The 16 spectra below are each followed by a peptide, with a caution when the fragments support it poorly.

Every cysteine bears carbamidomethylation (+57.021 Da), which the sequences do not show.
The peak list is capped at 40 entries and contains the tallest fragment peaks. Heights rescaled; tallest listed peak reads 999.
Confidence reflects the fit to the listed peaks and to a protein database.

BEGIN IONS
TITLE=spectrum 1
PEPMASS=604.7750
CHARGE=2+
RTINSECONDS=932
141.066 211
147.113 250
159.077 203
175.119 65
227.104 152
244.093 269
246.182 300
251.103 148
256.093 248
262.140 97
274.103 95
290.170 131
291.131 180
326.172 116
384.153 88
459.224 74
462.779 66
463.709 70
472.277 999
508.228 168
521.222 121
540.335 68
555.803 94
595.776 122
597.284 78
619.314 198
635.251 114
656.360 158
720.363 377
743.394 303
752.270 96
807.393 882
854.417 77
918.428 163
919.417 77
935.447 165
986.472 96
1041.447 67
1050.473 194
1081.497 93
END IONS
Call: GTDQSTM(ox)PEVK - confident, 99%
PTMs: oxidation on M7
Neutral mass: 1207.535 Da
Annotated peaks: 472.277 = y4, 807.393 = y7, 720.363 = y6, 743.394 = y7-CH4SO, 246.182 = y2, 244.093 = int(DQ), 147.113 = y1, 256.093 = b3-H2O, 141.066 = b2-H2O, 159.077 = b2, 619.314 = y5, 1050.473 = y9, 935.447 = y8, 918.428 = y8-NH3, 656.360 = y6-CH4SO, 227.104 = int(PE), 595.776 = precursor-H2O 2+, 326.172 = int(PEV), 274.103 = b3, 384.153 = b4-H2O, 459.224 = y8-H2O 2+

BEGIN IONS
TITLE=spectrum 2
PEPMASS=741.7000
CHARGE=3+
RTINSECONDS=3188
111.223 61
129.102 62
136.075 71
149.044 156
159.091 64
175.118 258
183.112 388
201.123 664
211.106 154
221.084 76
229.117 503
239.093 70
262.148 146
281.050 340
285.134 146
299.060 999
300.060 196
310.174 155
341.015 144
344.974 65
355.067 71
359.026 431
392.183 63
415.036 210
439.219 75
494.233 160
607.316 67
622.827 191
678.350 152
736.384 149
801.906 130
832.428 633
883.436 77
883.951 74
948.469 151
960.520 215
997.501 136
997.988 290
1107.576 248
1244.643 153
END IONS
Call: EVVEYMVQHFKPQIFGDR isolated at M+1 - probable, 90%
PTMs: none
Neutral mass: 2222.078 Da (M+1 peak)
Annotated peaks: 201.123 = a2, 832.428 = y7, 229.117 = b2, 175.118 = y1, 1107.576 = y9, 960.520 = y8, 622.827 = y10 2+, 494.233 = y4, 310.174 = b3-H2O, 211.106 = b2-H2O, 1244.643 = y10, 678.350 = y11-NH3 2+, 736.384 = y12 2+, 285.134 = int(HF), 997.501 = y16 2+, 801.906 = y13 2+, 883.436 = y14 2+, 439.219 = b4-H2O, 136.075 = imm Y, 607.316 = y5

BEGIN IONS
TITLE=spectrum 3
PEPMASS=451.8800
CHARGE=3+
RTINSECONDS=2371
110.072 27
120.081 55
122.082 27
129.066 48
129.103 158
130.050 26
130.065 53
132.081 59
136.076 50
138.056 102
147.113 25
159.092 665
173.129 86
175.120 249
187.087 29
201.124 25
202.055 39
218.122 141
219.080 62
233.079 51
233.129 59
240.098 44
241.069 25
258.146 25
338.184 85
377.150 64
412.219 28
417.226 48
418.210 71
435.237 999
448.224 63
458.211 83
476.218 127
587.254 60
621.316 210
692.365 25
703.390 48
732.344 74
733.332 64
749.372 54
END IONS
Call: AM(ox)TGVEQWPYR - confident, 99%
PTMs: oxidation on M2
Neutral mass: 1352.618 Da
Annotated peaks: 435.237 = y3, 159.092 = imm W, 175.120 = y1, 621.316 = y4, 218.122 = y3 2+, 476.218 = b5, 338.184 = y2, 458.211 = b5-H2O, 732.344 = y5-NH3, 418.210 = y3-NH3, 377.150 = b4, 448.224 = a5, 219.080 = b2, 587.254 = b6-H2O, 749.372 = y5, 136.076 = imm Y, 417.226 = y3-H2O, 412.219 = b5-CH4SO, 258.146 = int(TGV)

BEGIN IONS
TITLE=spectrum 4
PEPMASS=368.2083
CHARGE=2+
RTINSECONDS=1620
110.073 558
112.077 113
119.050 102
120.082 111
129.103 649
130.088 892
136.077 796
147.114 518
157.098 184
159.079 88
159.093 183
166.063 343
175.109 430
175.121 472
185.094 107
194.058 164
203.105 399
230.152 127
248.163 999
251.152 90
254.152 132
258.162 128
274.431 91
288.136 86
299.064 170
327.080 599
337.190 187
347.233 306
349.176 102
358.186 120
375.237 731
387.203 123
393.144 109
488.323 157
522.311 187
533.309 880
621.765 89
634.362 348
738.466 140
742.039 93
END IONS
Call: TTWVTK - confident, 99%
PTMs: none
Neutral mass: 734.402 Da
Annotated peaks: 248.163 = y2, 130.088 = y1-NH3, 533.309 = y4, 129.103 = y1-H2O, 147.114 = y1, 175.109 = a2, 203.105 = b2, 634.362 = y5, 347.233 = y3, 159.093 = imm W, 230.152 = y2-H2O, 387.203 = int(TWV), 185.094 = b2-H2O, 288.136 = int(TW)
Probably co-isolated: YGGDPQNPHKLHIVTR/5 at m/z 367.20, with 175.121 = y1, 375.237 = y3, 393.144 = b4, 488.323 = y4, 738.466 = y6

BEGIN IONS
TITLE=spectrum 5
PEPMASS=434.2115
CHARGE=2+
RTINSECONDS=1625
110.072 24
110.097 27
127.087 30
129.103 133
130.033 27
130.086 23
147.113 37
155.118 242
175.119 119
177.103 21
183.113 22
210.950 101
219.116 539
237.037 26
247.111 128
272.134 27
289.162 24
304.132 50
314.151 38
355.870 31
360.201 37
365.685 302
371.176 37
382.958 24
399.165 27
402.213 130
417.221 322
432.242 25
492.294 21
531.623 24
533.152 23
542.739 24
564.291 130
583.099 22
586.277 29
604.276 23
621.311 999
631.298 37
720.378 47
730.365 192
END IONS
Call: M(ox)VGFGANR - confident, 99%
PTMs: oxidation on M1
Neutral mass: 866.408 Da
Annotated peaks: 621.311 = y6, 219.116 = a2, 417.221 = y4, 564.291 = y5, 402.213 = precursor-CH4SO 2+, 247.111 = b2, 175.119 = y1, 304.132 = b3, 720.378 = y7, 360.201 = y3, 272.134 = y2-NH3, 289.162 = y2, 183.113 = b2-CH4SO

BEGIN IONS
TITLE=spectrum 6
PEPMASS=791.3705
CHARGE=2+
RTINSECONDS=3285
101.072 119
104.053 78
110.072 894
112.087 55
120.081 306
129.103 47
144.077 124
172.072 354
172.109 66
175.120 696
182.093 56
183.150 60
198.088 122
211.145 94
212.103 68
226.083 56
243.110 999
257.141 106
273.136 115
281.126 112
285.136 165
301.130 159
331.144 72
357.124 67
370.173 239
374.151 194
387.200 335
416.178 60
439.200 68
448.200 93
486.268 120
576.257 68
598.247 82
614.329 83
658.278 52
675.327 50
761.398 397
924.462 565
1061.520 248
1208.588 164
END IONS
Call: (carb)-QAMFHYFQVPDR - confident, 99%
PTMs: carbamylation on the N-terminus
Neutral mass: 1580.726 Da
Annotated peaks: 243.110 = b2, 110.072 = imm H, 175.120 = y1, 924.462 = y7, 761.398 = y6, 172.072 = b1, 387.200 = y3, 120.081 = imm F, 1061.520 = y8, 370.173 = y3-NH3, 374.151 = b3, 285.136 = int(FH), 1208.588 = y9, 301.130 = int(HY), 144.077 = a1, 486.268 = y4, 101.072 = imm Q, 273.136 = int(HY-CO), 257.141 = int(FH-CO), 448.200 = int(FHY), 614.329 = y5, 104.053 = imm M, 439.200 = int(YFQ), 576.257 = int(HYFQ), 357.124 = b3-NH3, 416.178 = int(MFH), 226.083 = b2-NH3, 112.087 = imm R-NH3, 658.278 = b5

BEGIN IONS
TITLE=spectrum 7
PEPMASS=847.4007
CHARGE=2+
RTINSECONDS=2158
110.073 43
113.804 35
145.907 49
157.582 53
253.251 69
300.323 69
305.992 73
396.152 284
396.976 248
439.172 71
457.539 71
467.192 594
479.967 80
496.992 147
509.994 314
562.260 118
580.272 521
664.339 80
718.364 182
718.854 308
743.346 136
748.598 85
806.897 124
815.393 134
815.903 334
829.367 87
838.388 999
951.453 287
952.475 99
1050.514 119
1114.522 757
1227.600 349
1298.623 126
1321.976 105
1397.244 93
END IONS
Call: EEHAIYTADLAM(ox)GTR - probable, 90%
PTMs: oxidation on M12
Neutral mass: 1692.787 Da
Annotated peaks: 838.388 = precursor-H2O 2+, 1114.522 = y10, 467.192 = b4, 580.272 = b5, 1227.600 = y11, 951.453 = y9, 396.152 = b3, 718.364 = y13 2+, 743.346 = b6, 815.393 = precursor-CH4SO 2+, 1298.623 = y12, 562.260 = b5-H2O, 664.339 = y6, 110.073 = imm H

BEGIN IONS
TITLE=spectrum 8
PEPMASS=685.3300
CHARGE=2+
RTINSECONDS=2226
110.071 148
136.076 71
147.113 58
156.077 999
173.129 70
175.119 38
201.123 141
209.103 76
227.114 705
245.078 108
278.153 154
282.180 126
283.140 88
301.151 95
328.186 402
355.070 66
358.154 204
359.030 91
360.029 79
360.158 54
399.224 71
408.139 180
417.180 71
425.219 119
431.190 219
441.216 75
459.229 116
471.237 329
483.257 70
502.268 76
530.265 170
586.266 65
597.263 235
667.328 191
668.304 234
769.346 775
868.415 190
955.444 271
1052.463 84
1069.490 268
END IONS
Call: LSVNSVTAGDYSR isolated at M+1 - probable, 85%
PTMs: none
Neutral mass: 1368.645 Da (M+1 peak)
Annotated peaks: 769.346 = y7, 955.444 = y9, 1069.490 = y10, 597.263 = y5, 668.304 = y6, 868.415 = y8, 201.123 = b2, 282.180 = b3-H2O, 425.219 = y3, 301.151 = int(SVN), 283.140 = int(SVN-H2O), 1052.463 = y10-NH3, 136.076 = imm Y, 173.129 = a2, 483.257 = b5-H2O, 175.119 = y1

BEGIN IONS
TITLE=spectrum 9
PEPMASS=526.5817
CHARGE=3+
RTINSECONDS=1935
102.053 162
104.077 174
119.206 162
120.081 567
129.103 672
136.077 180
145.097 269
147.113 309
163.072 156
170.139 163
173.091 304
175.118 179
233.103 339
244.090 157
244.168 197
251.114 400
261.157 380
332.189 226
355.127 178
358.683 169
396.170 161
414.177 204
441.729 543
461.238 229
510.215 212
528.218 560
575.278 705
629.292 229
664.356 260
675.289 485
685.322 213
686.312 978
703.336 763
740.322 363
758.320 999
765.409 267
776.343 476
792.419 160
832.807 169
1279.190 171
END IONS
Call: (ac)-AHYGGFTVQNEANK - confident, 99%
PTMs: acetylation on the N-terminus
Neutral mass: 1576.723 Da
Annotated peaks: 758.320 = b7-H2O, 686.312 = y6-NH3, 703.336 = y6, 575.278 = y5, 129.103 = y1-H2O, 120.081 = imm F, 528.218 = b5, 675.289 = b6, 776.343 = b7, 251.114 = b2, 261.157 = y2, 233.103 = b2-H2O, 147.113 = y1, 461.238 = y4, 332.189 = y3, 685.322 = y6-H2O, 510.215 = b5-H2O, 414.177 = b3, 136.077 = imm Y, 396.170 = b3-H2O

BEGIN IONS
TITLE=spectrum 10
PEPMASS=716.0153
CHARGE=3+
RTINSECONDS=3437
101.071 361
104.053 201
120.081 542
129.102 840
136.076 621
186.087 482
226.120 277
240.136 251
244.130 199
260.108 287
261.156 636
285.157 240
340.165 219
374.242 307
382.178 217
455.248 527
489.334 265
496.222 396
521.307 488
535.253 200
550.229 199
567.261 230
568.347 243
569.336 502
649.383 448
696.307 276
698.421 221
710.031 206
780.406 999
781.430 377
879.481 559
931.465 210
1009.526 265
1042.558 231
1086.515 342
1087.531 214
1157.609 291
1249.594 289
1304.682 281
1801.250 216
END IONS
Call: QGVNN(deam)AEKFDYVMQFLNK - unlikely, 35% or QGVNNAEKFDYVMQFLNK isolated at M+1 - unlikely, 30% or QGVN(deam)NAEKFDYVMQFLNK - unlikely, 25%
Neutral mass: 2145.024 Da
Annotated peaks (first sequence): 780.406 = y6, 129.102 = y1-H2O, 261.156 = y2, 136.076 = imm Y, 879.481 = y7, 120.081 = imm F, 521.307 = y4, 186.087 = b2, 496.222 = b5-H2O, 101.071 = a1, 374.242 = y3, 260.108 = int(MQ), 696.307 = b7-H2O, 285.157 = b3, 1042.558 = y8, 567.261 = b6-H2O, 382.178 = b4-NH3, 104.053 = imm M, 244.130 = y2-NH3

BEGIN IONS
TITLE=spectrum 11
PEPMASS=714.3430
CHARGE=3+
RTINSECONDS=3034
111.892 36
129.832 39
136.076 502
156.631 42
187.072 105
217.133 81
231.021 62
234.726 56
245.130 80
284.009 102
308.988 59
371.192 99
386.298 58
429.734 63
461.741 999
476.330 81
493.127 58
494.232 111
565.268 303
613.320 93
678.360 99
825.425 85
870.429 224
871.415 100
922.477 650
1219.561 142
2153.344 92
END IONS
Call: LQELEQEYGEPFLAAM(ox)EK - probable, 90%
PTMs: oxidation on M16
Neutral mass: 2140.007 Da
Annotated peaks: 461.741 = y8 2+, 922.477 = y8, 136.076 = imm Y, 565.268 = y5, 870.429 = b7, 1219.561 = b10, 494.232 = y4, 187.072 = int(GE), 678.360 = y6, 371.192 = b3, 613.320 = b5, 825.425 = y7, 217.133 = int(PF-CO), 245.130 = int(PF)

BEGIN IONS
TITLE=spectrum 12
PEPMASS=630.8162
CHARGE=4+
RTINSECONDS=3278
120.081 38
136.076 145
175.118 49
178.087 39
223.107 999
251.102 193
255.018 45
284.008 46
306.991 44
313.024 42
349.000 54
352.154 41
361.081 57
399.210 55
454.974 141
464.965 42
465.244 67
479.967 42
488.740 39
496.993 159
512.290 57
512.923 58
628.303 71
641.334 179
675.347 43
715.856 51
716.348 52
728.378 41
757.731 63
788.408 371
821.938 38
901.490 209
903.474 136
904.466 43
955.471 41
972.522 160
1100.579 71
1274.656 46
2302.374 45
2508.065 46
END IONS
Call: SYVN(deam)HLYVIDSQQALFELSHR - probable, 95%
PTMs: deamidation on N4
Neutral mass: 2519.236 Da
Annotated peaks: 223.107 = a2, 788.408 = y6, 901.490 = y7, 251.102 = b2, 641.334 = y5, 972.522 = y8, 136.076 = imm Y, 903.474 = y15 2+, 1100.579 = y9, 465.244 = int(VN(deam)HL), 512.290 = y4, 399.210 = y3, 715.856 = y12 2+, 175.118 = y1, 120.081 = imm F, 821.938 = y14 2+

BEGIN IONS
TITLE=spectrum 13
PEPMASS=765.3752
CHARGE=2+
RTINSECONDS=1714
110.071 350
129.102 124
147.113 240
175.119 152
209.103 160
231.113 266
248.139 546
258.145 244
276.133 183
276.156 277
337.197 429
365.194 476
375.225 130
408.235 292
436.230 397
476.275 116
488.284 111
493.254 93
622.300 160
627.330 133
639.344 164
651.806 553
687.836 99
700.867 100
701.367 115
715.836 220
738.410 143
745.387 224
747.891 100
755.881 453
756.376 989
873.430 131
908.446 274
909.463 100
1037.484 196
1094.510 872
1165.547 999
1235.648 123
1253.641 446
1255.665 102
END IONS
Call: Q(deam)FSANDKVYTVEK - likely, 70% or QFSANDKVYTVEK isolated at M+1 - unlikely, 25%
Neutral mass: 1528.736 Da
Annotated peaks (first sequence): 756.376 = precursor-H2O 2+, 1253.641 = y11, 276.156 = y2, 258.145 = y2-H2O, 147.113 = y1, 1037.484 = b9-NH3, 639.344 = y5, 622.300 = y5-NH3, 738.410 = y6, 627.330 = y11 2+, 873.430 = b8-H2O, 375.225 = y3, 129.102 = y1-H2O, 1235.648 = y11-H2O, 476.275 = y4, 701.367 = y12 2+ M+1, 700.867 = y12 2+

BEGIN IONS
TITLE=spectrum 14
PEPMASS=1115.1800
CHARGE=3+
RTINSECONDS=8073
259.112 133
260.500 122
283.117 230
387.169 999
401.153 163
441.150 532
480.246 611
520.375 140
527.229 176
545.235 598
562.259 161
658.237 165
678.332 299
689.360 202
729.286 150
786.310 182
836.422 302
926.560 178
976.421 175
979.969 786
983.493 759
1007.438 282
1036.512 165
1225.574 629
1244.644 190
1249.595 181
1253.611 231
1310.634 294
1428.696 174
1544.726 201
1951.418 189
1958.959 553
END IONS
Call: (pyro)-QFQGTDSGEEPLLPTSESFGGNVFFSAQNAAK - probable, 90%
PTMs: cyclisation to pyroglutamate on the N-terminus
Neutral mass: 3342.518 Da
Annotated peaks: 387.169 = b3, 979.969 = y19 2+, 983.493 = y9, 545.235 = b5, 1958.959 = y19, 836.422 = y8, 1310.634 = y13, 1253.611 = y12, 689.360 = y7, 1544.726 = y15, 786.310 = b8-H2O, 527.229 = b5-H2O, 1036.512 = y20 2+, 729.286 = b7-H2O, 259.112 = b2

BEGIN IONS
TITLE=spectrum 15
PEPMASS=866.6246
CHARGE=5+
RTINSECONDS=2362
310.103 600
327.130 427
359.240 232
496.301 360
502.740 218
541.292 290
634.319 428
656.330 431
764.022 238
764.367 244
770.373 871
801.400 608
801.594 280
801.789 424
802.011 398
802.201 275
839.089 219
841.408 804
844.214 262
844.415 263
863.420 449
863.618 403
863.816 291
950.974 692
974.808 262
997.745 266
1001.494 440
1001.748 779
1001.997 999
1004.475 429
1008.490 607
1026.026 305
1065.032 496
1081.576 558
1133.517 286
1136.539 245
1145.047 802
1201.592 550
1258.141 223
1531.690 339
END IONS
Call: NPDPWAKNLNEKDYELLCLDGTRKPVEEYANCHLAR - probable, 90%
PTMs: only the fixed ones
Neutral mass: 4328.087 Da
Annotated peaks: 770.373 = y6, 841.408 = y7, 1145.047 = y19 2+, 950.974 = y16 2+, 801.400 = y20 3+, 1008.490 = y17 2+, 310.103 = b3-NH3, 1201.592 = y20 2+, 1065.032 = y18 2+, 863.420 = y14-NH3 2+, 656.330 = y5, 1004.475 = y8, 634.319 = y16 3+, 327.130 = b3, 496.301 = y4, 1133.517 = y9, 974.808 = y24 3+, 1136.539 = y19-NH3 2+, 359.240 = y3, 1258.141 = y21 2+, 839.089 = y21 3+, 502.740 = y8 2+

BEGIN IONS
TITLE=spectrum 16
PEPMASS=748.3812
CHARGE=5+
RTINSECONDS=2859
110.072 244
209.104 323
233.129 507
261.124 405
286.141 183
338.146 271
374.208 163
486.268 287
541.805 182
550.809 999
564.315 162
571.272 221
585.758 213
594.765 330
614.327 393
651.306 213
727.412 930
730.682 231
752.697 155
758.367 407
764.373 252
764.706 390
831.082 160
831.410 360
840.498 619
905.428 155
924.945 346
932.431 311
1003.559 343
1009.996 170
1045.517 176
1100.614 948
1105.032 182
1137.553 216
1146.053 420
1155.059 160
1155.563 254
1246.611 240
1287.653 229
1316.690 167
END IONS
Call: PAHGAHWTENSLGNSLHPTVTTISEPYIIQTHTK - probable, 90%
PTMs: none
Neutral mass: 3736.870 Da
Annotated peaks: 550.809 = y9 2+, 1100.614 = y9, 727.412 = y6, 840.498 = y7, 233.129 = int(PY-CO), 1146.053 = b22-H2O 2+, 261.124 = int(PY), 614.327 = y5, 1003.559 = y8, 594.765 = b11 2+, 209.104 = int(AH), 486.268 = y4, 1155.563 = b22 2+ M+1, 110.072 = imm H, 1246.611 = b24-NH3 2+, 571.272 = b6, 585.758 = b11-H2O 2+, 651.306 = b12 2+, 286.141 = b6 2+, 541.805 = y9-H2O 2+, 1316.690 = y11, 374.208 = int(PYI), 1155.059 = b22 2+, 905.428 = b17 2+

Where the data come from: The sample comes from Homo sapiens. The digest was prepared with trypsin. The method of fragmentation was HCD.